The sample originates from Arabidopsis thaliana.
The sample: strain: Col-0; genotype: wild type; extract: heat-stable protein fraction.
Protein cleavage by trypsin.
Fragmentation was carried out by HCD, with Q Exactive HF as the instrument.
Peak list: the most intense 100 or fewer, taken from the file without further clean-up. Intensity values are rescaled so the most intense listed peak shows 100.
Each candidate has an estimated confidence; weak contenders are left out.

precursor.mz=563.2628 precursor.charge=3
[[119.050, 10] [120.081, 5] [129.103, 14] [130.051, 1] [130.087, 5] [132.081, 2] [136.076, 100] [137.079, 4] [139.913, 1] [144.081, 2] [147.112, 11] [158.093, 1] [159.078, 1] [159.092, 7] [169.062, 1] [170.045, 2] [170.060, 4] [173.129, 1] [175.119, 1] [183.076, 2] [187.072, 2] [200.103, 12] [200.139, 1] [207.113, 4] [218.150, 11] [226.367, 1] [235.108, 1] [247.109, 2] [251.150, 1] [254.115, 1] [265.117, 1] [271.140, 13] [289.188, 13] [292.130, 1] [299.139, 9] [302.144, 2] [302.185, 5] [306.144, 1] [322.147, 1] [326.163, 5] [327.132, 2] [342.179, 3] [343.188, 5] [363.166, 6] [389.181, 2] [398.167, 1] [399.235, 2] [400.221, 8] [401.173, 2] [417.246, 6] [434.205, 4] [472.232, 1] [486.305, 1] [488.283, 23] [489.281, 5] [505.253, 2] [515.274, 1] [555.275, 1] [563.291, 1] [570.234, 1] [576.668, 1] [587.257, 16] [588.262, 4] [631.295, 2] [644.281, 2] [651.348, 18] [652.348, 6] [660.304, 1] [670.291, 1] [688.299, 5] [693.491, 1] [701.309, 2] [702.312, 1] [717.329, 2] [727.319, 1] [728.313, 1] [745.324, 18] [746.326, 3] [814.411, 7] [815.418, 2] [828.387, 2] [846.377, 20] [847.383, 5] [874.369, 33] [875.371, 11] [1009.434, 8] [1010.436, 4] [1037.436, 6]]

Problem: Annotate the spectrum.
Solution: 147.112 -> y1+ +K; 218.150 -> y2+ +A; 289.188 -> y3+ +A; 417.246 -> y4+ +Q; 488.283 -> y5+ +A; 651.348 -> y6+ +Y; 814.411 -> y7+ +Y; 343.188 -> b2+ +WR; 472.232 -> b3+ +E; 587.257 -> b4+ +D; 688.299 -> b5+ +T; 745.324 -> b6+ +G; 874.369 -> b7+ +E; 1037.436 -> b8+ +Y; 129.103 -> y1-H2O+; 130.087 -> y1-NH3+; 200.139 -> y2-H2O+; 399.235 -> y4-H2O+; 400.221 -> y4-NH3+; 326.163 -> b2-NH3+; 570.234 -> b4-NH3+; 670.291 -> b5-H2O+; 727.319 -> b6-H2O+; 717.329 -> a6+; 846.377 -> a7+; 1009.434 -> a8+; 159.078 -> TG internal; 169.062 -> GE-H2O internal; 187.072 -> GE internal; 200.103 -> AQ internal; 207.113 -> YA-CO internal; 235.108 -> YA internal; 271.140 -> AQA internal; 299.139 -> YY-CO internal; 327.132 -> YY internal; 342.179 -> AQAA internal; 363.166 -> YAQ internal; 434.205 -> YAQA internal; 136.076 -> imm(Y); 159.092 -> imm(W); 137.079 -> imm(Y) iso1; 588.262 -> b4+ iso1; 652.348 -> y6+ iso1; 746.326 -> b6+ iso1; 815.418 -> y7+ iso1; 847.383 -> a7+ iso1; 875.371 -> b7+ iso1; 1010.436 -> a8+ iso1

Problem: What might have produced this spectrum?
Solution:
1. WREDTGEYYAQAAK [0.99]

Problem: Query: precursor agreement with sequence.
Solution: Computed m/z 563.2619, giving +1.6 ppm error.